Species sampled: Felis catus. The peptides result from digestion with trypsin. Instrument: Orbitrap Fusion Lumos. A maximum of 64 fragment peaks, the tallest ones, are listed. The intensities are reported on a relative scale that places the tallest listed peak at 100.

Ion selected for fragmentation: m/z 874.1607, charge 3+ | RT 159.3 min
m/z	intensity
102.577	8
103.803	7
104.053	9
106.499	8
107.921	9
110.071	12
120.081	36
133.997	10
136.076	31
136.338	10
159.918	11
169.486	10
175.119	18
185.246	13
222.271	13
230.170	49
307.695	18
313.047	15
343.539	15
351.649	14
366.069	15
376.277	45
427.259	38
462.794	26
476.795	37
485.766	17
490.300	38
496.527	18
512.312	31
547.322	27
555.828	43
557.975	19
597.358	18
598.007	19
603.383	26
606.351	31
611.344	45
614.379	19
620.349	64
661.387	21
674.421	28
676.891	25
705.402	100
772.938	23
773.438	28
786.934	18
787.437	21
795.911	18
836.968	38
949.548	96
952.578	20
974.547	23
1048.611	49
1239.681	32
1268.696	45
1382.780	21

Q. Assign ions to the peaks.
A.
mz,ion
120.081,immonium F
136.076,immonium Y
175.119,y(1)
230.170,cleaved tag
307.695,b(3)++
427.259,b(6)++
476.795,b(7)++
490.300,y(4)
512.312,b(8)++
555.828,b(9)++
597.358,b(3)-NH3
603.383,y(5)
611.344,b(10)-H2O++
614.379,b(3)
620.349,b(10)++
674.421,y(6)
676.891,b(11)++
705.402,b(12)++
786.934,b(13)++
787.437,b(13)++ iso1
949.548,y(8)
952.578,b(7)
1048.611,y(9)
1239.681,b(10)
1268.696,y(11)

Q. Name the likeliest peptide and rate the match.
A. {"(tmt)-LRDPAAVASELGYVFQAITLTR": "high"}

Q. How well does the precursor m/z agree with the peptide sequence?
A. Theoretical m/z = 874.1602, thus error = +0.6 ppm.

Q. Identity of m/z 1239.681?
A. The identity of the m/z 1239.681 peak is b(10): the first 10 residues (LRDPAAVASE), charge 1+.

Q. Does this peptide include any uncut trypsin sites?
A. Yes, 1; the enzyme did not cut after R2.